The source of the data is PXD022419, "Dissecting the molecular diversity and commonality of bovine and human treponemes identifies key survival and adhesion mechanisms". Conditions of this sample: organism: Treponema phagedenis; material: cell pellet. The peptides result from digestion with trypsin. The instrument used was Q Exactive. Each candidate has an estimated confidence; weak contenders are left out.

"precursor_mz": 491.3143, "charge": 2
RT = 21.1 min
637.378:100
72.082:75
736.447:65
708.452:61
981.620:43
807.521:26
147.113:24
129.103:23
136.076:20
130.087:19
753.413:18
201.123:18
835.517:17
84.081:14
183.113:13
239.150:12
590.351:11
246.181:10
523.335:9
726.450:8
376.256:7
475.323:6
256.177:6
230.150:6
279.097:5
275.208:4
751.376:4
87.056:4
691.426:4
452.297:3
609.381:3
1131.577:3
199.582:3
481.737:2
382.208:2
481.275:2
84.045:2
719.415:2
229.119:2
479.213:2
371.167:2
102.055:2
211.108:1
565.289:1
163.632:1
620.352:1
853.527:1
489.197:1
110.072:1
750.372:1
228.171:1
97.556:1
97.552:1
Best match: VRPVANVVK (0.99)
PTMs: none
Formula: C44H80N14O11
Monoisotopic mass: 980.6131 Da
Precursor mass error: +1.0 ppm
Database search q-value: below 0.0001
Protein match: Large ribosomal subunit protein uL22 (rplV, A0A0B7H2S4)
Neutral mass: 980.614 Da
Order taken from the database: V1-R2, P3-V4
Labelled peaks:
y1: 147.11
y2: 246.18
y4 2+: 230.15
y7: 726.45
b2: 256.18
b4: 452.30
b5: 523.34
b6: 637.38
b7: 736.45
b8: 835.52
y1-H2O: 129.10
y1-NH3: 130.09
y2-H2O: 228.17
b2-NH3: 239.15
b6-NH3: 620.35
b7-NH3: 719.42
a6: 609.38
a7: 708.45
a8: 807.52
prec: 981.62
internal PVAN: 382.21
internal PVANV: 481.28
imm V: 72.08
imm K-NH3: 84.08
imm N: 87.06